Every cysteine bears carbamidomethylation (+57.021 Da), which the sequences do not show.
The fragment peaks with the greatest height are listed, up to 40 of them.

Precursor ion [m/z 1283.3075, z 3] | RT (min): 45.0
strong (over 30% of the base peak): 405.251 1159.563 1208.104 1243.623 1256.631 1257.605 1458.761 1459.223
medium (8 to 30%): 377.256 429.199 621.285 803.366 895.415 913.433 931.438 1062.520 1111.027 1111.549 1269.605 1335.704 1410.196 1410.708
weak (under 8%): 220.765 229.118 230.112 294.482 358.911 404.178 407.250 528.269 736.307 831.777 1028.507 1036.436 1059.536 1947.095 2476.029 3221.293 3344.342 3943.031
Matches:
1. ALDEVTSSQPPPLPPPPPPAQETQEPSPILDSEETR with an M+1 precursor (90%)
Calculated monoisotopic mass: 3845.8847 Da; Cleavages seen: 14 of 35; Protein match: Drebrin (DBN1, Q16643); Species: Homo sapiens; Observed mass: 3846.901 Da (M+1 peak)
Peak identities:
1159.563  y21++
1256.631  y23++
1243.623  y11
1458.761  y27++
405.251  internal PPPL
1208.104  y22++
931.438  b9
1111.027  y20++
913.433  b9-H2O
1062.520  y19++
1410.708  y26++ 13C
621.285  y5
429.199  b4
1335.704  b13
803.366  b8
1410.196  y26++
528.269  b5
1059.536  y9
736.307  y6
1028.507  b10
404.178  internal TSSQ
229.118  internal LD

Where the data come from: The material is from Homo sapiens. The peptides come from proteins digested with trypsin. Fragment ions were generated by HCD.